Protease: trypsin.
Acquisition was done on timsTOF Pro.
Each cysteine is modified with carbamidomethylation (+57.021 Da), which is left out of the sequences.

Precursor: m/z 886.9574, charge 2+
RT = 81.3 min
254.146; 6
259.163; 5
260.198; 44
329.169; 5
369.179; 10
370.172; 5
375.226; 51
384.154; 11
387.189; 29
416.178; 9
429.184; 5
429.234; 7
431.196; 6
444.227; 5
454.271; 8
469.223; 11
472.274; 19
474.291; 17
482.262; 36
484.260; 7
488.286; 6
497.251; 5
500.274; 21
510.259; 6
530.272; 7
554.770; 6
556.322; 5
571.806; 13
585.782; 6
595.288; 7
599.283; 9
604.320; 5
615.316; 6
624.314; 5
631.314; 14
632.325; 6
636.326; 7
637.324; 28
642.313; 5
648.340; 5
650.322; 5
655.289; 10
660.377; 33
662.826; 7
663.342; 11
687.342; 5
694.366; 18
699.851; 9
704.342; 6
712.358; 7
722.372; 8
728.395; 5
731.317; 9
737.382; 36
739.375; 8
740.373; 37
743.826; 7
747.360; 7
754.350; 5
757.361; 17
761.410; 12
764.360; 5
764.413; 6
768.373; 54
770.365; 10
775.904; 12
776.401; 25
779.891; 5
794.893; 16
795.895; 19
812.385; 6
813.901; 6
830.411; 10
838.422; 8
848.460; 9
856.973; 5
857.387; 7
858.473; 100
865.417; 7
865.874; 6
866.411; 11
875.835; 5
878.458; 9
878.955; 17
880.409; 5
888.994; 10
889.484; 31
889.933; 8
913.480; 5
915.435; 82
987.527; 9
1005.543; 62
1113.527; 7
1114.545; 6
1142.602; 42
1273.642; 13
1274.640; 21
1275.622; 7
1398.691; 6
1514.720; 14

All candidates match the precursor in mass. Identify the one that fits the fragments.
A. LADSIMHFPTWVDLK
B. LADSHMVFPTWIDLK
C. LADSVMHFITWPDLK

Chosen: A (LADSIMHFPTWVDLK).

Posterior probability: 99%
Annotated peaks:
y2 +LK 260.198
y3 +D 375.226
y4 +V 474.291
y5 +W 660.377
y6 +T 761.410
y7 +P 858.473
y8 +F 1005.543
y9 +H 1142.602
y9(2+) 571.806
y10 +M 1273.642
y10(2+) 637.324
y12(2+) +SI 737.382
y13(2+) +D 794.893
y14(2+) +A 830.411
b4 387.189
b5 +I 500.274
b6 +M 631.314
b7 +H 768.373
b8 +F 915.435
b10 +PT 1113.527
b11(2+) +W 650.322
b12 +V 1398.691
b12(2+) 699.851
b13(2+) +D 757.361
b14(2+) +L 813.901
y8-H2O 987.527
b4-H2O 369.179
b5-H2O 482.262
a5 472.274
a7 740.373
precursor-NH3(2+) 878.458
MHF internal 416.178
SIMH internal 469.223
PTWV internal 484.260
PTWVD internal 599.283
precursor-NH3(2+) iso1 878.955